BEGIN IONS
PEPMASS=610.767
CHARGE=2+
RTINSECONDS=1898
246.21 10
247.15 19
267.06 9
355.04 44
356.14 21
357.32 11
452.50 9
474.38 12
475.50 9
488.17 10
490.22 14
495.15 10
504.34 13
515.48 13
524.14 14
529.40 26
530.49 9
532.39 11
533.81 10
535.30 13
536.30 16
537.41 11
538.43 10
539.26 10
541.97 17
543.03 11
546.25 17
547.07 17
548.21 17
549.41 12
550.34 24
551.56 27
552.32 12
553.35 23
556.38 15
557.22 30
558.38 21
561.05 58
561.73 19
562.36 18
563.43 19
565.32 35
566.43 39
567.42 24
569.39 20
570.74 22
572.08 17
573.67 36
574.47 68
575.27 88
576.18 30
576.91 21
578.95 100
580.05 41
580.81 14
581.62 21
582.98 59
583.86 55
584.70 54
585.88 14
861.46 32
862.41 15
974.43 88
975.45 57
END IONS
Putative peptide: VM(+15.99)IY(+79.97)QDEVK
Confidence in the match: secure
Modified residues: oxidation on M2 and phosphorylation on Y4
Chemical formula: C50H82N11O20PS
Share of listed intensity explained: 11%
Bond coverage: 4 of 8
Neutral mass: 1219.519 Da
Residues the ladder does not order: V1-M2, Y4-Q5, D6-E7, V8-K9
Interpreted peaks: y2 = 246.21; y4 = 490.22; y6 = 861.46; y7 = 974.43; b2 = 247.15; y6 M+1 = 862.41

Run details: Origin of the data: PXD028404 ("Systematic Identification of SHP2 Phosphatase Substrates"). The specimen is from Homo sapiens. Experimental condition: strain: HEK293 SHP2 knockout; material: cells; genotype: wild-type SHP2; treatment: EGF; extract: global, PT66 phosphotyrosine antibody and PolyMAC enrichment. Digested with trypsin. Which instrument and fragmentation? LTQ Orbitrap Velos and CID. MS2 resolution: low (0.5 m/z tolerance).